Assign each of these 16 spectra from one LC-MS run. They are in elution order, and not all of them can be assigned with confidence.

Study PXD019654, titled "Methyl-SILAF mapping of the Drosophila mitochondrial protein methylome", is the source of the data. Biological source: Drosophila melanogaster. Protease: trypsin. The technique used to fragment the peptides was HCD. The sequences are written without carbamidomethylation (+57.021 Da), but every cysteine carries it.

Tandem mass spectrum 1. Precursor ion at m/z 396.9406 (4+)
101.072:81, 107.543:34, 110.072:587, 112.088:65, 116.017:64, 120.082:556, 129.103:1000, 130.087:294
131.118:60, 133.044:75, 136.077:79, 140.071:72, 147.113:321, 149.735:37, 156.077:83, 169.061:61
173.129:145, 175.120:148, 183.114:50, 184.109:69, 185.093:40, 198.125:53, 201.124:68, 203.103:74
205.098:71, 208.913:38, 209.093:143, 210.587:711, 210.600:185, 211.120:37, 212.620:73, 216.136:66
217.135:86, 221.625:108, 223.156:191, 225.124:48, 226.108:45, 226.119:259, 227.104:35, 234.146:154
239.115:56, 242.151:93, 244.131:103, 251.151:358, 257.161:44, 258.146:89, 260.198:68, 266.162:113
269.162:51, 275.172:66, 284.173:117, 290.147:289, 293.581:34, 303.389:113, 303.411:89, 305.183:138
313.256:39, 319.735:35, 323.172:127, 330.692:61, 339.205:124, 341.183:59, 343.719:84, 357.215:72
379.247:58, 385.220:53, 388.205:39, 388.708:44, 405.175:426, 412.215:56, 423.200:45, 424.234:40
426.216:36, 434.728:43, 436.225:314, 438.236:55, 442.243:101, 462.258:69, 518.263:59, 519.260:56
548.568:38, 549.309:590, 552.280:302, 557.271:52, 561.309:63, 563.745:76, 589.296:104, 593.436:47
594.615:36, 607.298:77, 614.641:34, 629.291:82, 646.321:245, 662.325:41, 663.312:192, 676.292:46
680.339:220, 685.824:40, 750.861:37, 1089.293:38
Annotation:
* 129.103 = y1-H2O
* 110.072 = Imm-H
* 120.082 = Imm-F
* 147.113 = y1
* 130.087 = y1-NH3
* 284.173 = y2
* 266.162 = y2-H2O
* 221.625 = y4²⁺
* 442.243 = y4
* 101.072 = a1
* 607.298 = b5-NH3
* 563.745 = b9-NH3²⁺
* 133.044 = Imm-C(cam)
* 212.620 = y4-H2O²⁺
* 184.109 = y3-H2O²⁺
* 112.088 = Imm-R-NH3
* 385.220 = y3
* 557.271 = y5
* 434.728 = b7²⁺
* 424.234 = y4-H2O
* 426.216 = b7-NH3²⁺
Proposed sequence: QTTHRPFCDGTHK 95%
Theoretical neutral mass: 1583.7263 Da
Precursor error: +4.4 ppm
Explained intensity: 31%

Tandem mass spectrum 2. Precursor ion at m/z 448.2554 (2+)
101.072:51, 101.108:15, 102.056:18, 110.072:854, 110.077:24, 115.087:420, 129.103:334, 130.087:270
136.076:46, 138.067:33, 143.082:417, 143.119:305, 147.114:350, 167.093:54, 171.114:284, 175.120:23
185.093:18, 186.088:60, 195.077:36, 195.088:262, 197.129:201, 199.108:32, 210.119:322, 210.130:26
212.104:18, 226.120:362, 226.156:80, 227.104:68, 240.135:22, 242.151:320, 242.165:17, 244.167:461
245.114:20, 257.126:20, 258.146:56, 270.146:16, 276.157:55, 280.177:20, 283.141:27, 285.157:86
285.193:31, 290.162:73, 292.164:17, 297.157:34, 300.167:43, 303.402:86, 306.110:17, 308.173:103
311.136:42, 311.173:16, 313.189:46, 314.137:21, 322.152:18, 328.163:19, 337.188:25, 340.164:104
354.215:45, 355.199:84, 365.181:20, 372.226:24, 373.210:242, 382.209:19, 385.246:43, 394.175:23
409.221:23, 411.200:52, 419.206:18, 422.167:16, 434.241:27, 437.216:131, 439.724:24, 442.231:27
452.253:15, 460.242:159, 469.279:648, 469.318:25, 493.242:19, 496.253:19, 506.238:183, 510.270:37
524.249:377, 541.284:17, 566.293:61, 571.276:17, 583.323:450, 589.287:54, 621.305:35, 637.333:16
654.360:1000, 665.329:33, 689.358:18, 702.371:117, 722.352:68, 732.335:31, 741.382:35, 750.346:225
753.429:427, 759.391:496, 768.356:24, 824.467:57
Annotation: no ion series assigned
Proposed sequence: no confident match
Some peaks fit a peptide that may have been co-isolated: HGIESPEK (2+, m/z 448.73): y1 147.114, b2 195.088, y2 276.157, b3 308.173, y3 373.210, b4 437.216, y4 460.242, b5 524.249, y5 589.287, y6 702.371, b7 750.346, y7 759.391

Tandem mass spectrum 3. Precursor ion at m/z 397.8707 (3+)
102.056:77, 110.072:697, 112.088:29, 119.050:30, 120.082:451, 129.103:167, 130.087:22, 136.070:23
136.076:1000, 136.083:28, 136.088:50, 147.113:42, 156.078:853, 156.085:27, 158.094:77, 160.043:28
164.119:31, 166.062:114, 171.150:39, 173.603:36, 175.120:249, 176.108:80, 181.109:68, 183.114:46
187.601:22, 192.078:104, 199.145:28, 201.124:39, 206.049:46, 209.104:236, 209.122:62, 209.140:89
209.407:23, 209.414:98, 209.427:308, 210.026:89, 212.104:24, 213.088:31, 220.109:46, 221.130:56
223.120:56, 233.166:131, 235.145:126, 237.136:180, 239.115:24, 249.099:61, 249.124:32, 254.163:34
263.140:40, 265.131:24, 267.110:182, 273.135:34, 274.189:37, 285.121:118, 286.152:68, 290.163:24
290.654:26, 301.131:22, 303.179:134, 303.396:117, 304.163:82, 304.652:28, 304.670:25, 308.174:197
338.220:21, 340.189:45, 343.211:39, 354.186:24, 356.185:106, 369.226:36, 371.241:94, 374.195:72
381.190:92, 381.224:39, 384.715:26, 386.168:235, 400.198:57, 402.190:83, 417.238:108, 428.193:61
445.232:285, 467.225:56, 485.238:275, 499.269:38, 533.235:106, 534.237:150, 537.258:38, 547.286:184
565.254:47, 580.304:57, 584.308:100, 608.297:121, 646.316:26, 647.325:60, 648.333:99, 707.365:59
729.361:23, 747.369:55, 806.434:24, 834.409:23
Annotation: no ion series assigned
Proposed sequence: not identified

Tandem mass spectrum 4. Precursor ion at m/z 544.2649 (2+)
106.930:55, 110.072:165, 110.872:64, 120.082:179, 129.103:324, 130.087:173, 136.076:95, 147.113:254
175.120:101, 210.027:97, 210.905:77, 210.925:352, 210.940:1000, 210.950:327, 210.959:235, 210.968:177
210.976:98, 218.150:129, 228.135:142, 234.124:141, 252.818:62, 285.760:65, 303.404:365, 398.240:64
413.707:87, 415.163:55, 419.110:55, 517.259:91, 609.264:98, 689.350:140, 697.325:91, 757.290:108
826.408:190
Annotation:
* 129.103 = y1-H2O
* 147.113 = y1
* 826.408 = y7
* 120.082 = Imm-F
* 130.087 = y1-NH3
* 110.072 = Imm-H
* 234.124 = a2
* 689.350 = y6
* 218.150 = y2
* 757.290 = b6
* 413.707 = y7²⁺
Proposed sequence: NFHDNEIAK 90%
Theoretical neutral mass: 1086.5094 Da
Precursor error: +5.4 ppm
Explained intensity: 33%

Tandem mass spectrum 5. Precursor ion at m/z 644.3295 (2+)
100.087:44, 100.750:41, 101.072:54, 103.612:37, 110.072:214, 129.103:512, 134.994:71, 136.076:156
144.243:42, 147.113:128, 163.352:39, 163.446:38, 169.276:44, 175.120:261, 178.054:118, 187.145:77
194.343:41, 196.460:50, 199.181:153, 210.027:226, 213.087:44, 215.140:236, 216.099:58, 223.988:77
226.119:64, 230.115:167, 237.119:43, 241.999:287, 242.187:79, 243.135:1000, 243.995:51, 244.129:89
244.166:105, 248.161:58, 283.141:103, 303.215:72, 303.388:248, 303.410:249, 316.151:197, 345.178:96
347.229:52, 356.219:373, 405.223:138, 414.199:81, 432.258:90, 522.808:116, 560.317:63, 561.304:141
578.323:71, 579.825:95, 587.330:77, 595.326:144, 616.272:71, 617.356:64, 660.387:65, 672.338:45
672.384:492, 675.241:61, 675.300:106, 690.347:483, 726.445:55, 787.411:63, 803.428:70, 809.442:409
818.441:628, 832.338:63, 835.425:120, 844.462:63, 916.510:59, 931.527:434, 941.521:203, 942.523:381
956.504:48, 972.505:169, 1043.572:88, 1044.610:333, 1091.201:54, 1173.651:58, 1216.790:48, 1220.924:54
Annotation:
* 672.384 = y6
* 809.442 = y7
* 175.120 = y1
* 110.072 = Imm-H
* 316.151 = b3
* 972.505 = y8
* 136.076 = Imm-Y
* 405.223 = y7²⁺
* 616.272 = b5
* 101.072 = Imm-Q
Proposed sequence: SDIYHGQQAIR 60%
Looks chimeric with: IEIIKEEERK (2+, m/z 643.87): y1 147.113, b2 243.135, y2 303.215, b3 356.219, y3 432.258, y4 561.304, y5 690.347, b6 726.445, y6 818.441, y7 931.527, y8 1044.610, y9 1173.651

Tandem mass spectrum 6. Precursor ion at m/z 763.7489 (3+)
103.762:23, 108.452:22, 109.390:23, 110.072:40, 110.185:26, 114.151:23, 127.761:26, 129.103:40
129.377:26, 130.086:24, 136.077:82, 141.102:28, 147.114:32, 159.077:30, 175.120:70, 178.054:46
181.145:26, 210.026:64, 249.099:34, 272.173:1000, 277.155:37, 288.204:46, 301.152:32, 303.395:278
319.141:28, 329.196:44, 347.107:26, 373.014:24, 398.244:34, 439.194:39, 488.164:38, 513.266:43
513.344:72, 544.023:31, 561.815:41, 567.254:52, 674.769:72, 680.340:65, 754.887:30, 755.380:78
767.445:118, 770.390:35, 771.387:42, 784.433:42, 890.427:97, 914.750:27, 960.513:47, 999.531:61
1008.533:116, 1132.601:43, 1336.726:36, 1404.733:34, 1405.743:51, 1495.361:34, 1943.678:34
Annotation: no ion series assigned
Proposed sequence: not identified

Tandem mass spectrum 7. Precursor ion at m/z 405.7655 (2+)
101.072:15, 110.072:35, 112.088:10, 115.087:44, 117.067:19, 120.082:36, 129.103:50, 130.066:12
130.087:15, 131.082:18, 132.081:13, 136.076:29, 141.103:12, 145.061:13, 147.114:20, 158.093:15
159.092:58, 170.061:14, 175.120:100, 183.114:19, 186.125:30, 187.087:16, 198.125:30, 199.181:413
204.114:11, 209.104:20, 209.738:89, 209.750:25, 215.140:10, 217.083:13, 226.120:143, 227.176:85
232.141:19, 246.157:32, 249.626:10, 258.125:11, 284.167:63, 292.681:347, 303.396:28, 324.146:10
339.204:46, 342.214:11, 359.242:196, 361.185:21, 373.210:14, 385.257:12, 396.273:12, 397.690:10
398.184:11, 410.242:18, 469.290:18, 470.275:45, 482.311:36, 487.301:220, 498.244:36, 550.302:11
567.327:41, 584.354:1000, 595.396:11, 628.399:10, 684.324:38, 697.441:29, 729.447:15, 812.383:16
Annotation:
* 584.354 = y5
* 199.181 = a2
* 292.681 = y5²⁺
* 487.301 = y4
* 359.242 = y3
* 226.120 = int(PQ)
* 175.120 = y1
* 227.176 = b2
* 284.167 = y5-NH3²⁺
* 339.204 = int(LPQ)
* 470.275 = y4-NH3
* 567.327 = y5-NH3
* 246.157 = y2
* 198.125 = int(PQ-CO)
* 697.441 = y6
* 410.242 = int(PQIA)
* 469.290 = y4-H2O
* 101.072 = Imm-Q
* 158.093 = y1-NH3
* 342.214 = y3-NH3
* 112.088 = Imm-R-NH3
Proposed sequence: ILPQIAR 98%
Theoretical neutral mass: 809.5123 Da
Precursor error: +5.1 ppm
Explained intensity: 75%

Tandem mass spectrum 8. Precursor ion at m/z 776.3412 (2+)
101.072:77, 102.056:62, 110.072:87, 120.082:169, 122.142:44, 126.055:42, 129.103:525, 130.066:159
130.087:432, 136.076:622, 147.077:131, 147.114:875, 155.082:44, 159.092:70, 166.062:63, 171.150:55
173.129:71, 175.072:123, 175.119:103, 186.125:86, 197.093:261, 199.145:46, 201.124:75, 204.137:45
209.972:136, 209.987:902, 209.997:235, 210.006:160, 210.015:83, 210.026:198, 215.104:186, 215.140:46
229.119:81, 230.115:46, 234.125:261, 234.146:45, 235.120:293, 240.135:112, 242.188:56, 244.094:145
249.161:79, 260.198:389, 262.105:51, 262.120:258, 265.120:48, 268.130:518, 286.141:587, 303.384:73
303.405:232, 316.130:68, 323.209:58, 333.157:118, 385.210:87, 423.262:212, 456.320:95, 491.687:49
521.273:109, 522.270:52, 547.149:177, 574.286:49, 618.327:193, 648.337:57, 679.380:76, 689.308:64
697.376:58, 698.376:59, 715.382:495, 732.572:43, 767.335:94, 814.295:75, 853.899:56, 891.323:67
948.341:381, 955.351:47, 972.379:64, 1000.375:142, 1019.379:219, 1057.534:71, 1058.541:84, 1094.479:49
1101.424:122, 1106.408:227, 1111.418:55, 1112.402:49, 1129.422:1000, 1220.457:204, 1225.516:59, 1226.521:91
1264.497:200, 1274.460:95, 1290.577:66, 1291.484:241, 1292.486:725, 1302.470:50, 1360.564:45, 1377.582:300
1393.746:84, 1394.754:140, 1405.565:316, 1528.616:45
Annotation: no ion series assigned
Proposed sequence: not identified

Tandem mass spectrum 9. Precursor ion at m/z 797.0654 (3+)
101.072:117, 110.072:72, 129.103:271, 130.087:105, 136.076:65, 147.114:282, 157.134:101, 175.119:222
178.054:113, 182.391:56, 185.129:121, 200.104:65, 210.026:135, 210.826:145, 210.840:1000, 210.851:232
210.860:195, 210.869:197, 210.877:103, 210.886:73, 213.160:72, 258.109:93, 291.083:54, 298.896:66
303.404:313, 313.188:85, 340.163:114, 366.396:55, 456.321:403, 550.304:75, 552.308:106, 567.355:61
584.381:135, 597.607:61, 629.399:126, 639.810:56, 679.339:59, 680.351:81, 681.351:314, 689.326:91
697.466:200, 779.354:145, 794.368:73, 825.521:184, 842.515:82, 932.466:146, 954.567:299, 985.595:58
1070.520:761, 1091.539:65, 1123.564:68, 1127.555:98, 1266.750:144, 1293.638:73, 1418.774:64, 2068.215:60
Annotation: no ion series assigned
Proposed sequence: unidentified

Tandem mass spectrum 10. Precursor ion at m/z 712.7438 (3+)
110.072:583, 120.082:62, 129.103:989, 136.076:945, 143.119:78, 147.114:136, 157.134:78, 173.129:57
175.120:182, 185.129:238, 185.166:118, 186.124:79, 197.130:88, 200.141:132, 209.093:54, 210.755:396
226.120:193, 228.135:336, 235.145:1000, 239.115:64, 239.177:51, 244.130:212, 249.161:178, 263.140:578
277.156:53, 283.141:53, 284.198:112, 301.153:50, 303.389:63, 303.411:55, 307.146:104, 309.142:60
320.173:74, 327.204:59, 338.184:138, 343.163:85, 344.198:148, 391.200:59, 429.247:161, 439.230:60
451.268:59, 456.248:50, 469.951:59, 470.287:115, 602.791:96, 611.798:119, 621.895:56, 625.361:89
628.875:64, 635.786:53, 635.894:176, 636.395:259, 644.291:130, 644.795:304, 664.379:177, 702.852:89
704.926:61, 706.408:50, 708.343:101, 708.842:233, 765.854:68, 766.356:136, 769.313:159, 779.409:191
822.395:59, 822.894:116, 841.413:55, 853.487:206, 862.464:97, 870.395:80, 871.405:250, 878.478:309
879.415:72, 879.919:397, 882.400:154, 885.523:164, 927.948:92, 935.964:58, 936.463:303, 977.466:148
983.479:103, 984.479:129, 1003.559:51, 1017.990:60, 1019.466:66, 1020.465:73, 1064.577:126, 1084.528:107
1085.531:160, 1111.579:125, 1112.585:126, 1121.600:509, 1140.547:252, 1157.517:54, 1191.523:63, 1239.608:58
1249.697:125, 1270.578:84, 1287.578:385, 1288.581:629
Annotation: no ion series assigned
Proposed sequence: unidentified

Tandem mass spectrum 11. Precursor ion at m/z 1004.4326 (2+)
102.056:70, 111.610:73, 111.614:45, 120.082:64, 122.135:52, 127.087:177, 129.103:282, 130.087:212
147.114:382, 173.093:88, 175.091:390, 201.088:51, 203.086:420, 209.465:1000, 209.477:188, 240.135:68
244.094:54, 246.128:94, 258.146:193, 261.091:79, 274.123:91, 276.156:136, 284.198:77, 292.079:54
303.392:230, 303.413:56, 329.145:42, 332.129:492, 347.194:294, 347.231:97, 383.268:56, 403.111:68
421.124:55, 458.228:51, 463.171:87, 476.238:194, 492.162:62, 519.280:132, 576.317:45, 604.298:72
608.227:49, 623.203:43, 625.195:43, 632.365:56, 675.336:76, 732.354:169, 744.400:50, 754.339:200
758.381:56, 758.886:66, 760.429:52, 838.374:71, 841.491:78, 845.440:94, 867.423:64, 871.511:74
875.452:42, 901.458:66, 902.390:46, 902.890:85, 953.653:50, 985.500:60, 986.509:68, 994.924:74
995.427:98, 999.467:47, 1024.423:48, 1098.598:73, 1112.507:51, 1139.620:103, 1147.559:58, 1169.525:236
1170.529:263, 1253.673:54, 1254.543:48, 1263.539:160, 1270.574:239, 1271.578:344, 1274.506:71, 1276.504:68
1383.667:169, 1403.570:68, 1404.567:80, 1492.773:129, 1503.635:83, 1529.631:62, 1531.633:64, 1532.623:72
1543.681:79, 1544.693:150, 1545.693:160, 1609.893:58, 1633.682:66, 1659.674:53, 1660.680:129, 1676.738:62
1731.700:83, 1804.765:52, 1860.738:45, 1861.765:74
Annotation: no ion series assigned
Proposed sequence: no peptide assigned

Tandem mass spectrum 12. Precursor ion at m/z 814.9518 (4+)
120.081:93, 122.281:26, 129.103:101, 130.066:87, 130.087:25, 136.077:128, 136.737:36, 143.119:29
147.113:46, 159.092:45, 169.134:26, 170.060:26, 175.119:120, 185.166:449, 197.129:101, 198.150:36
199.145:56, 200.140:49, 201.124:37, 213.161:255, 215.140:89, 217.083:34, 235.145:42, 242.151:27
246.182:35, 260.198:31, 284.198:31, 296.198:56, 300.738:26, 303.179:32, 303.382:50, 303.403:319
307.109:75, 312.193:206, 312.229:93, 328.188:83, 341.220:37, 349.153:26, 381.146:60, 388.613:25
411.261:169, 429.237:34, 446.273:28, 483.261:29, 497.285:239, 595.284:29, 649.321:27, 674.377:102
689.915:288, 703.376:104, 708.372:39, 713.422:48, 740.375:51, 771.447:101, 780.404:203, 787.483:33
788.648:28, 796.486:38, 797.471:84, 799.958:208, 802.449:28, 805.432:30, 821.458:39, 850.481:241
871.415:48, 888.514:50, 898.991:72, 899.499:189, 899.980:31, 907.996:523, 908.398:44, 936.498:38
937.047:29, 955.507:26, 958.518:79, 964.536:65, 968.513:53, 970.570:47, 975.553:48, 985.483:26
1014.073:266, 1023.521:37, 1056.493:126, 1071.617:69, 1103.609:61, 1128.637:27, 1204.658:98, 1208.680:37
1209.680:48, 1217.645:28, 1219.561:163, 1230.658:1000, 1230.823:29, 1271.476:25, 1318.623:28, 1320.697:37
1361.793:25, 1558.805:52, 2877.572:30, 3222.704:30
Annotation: no ion series assigned
Proposed sequence: no confident match

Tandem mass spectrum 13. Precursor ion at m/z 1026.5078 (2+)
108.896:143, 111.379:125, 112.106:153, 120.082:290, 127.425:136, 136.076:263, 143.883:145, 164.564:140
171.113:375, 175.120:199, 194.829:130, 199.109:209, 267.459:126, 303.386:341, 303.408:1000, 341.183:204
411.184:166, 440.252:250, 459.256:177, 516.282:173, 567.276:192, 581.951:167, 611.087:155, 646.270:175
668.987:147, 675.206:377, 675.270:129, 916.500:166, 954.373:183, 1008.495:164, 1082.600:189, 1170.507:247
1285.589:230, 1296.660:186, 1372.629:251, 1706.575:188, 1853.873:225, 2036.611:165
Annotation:
* 171.113 = a2
* 120.082 = Imm-F
* 136.076 = Imm-Y
* 1372.629 = y12
* 1285.589 = y11
* 1853.873 = y17
* 199.109 = b2
* 175.120 = y1
* 567.276 = b6
* 411.184 = b4
* 1008.495 = y9
Proposed sequence: TPPDGVISNYGDFCAGLLR 85%
Theoretical neutral mass: 2050.9782 Da
Precursor error: +11.1 ppm
Explained intensity: 31%

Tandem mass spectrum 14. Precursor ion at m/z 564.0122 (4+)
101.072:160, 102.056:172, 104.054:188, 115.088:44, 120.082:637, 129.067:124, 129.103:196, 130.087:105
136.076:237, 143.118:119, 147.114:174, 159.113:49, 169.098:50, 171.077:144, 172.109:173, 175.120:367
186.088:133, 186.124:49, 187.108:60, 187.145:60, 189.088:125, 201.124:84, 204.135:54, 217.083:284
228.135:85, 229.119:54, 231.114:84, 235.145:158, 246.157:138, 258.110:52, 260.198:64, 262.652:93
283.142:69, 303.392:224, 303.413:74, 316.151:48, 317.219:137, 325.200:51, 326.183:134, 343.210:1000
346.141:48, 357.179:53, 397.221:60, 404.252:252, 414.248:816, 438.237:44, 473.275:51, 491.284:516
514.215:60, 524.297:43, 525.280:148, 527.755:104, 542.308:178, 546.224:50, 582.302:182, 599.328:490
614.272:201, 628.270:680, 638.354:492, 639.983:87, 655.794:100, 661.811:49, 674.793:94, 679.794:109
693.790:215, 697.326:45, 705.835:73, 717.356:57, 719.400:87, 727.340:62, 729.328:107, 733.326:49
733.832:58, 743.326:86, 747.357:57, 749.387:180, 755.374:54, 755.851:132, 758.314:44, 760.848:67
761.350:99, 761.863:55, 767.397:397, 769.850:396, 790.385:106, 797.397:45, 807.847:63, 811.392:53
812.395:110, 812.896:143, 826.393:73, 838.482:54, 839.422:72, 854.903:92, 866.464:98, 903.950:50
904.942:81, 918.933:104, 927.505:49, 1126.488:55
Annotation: no ion series assigned
Proposed sequence: none found

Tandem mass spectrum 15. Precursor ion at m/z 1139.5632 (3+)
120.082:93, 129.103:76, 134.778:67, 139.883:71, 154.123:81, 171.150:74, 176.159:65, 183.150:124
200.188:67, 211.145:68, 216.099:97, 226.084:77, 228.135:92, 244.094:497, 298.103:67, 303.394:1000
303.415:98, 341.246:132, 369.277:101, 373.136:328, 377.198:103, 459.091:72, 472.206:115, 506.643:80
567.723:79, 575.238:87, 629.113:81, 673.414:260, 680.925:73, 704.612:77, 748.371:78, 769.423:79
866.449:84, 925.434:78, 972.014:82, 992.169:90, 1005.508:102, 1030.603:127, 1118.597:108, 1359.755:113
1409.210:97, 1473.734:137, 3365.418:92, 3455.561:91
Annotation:
* 244.094 = b2
* 373.136 = b3
* 472.206 = b4
* 1118.597 = y9
* 377.198 = y3
* 1005.508 = y8
* 216.099 = a2
* 972.014 = y16²⁺
* 748.371 = y6
* 226.084 = b2-H2O
Proposed sequence: NEEVEDAEDTQTLENLNIQLIKELEEMAR 90%
Theoretical neutral mass: 3415.6301 Da
Precursor error: +11.0 ppm
Explained intensity: 28%

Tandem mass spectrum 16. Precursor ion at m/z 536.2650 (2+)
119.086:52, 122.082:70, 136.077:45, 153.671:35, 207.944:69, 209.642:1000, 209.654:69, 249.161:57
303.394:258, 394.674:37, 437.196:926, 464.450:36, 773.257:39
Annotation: no ion series assigned
Proposed sequence: no confident match